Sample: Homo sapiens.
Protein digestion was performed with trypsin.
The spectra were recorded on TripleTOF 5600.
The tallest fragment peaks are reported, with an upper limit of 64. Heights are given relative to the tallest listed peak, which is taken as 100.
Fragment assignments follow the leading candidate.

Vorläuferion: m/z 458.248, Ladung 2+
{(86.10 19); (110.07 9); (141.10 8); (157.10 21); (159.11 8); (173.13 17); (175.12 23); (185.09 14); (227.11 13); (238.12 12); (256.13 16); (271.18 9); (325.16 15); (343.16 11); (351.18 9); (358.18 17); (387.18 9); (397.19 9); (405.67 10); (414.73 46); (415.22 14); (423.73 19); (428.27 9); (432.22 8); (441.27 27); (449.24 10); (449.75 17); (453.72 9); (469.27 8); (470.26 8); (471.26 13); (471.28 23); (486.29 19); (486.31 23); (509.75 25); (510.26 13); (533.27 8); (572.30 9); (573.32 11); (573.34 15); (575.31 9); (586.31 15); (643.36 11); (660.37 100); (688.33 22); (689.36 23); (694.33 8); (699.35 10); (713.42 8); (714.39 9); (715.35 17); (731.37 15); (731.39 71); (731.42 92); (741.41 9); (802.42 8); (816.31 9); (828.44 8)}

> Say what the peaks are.
175.12 y1 +R, 573.34 y5, 660.37 y6 +S, 731.42 y7 +A, 414.73 y8(2+) +P, 185.09 b2 +SP, 256.13 b3 +A, 343.16 b4 +S, 469.27 y4-NH3, 238.12 b3-H2O, 325.16 b4-H2O, 157.10 a2, 449.24 precursor-H2O(2+), 86.10 imm(L/I)

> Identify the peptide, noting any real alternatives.
SPASSPLTR
Assignment confidence: near certain, 98%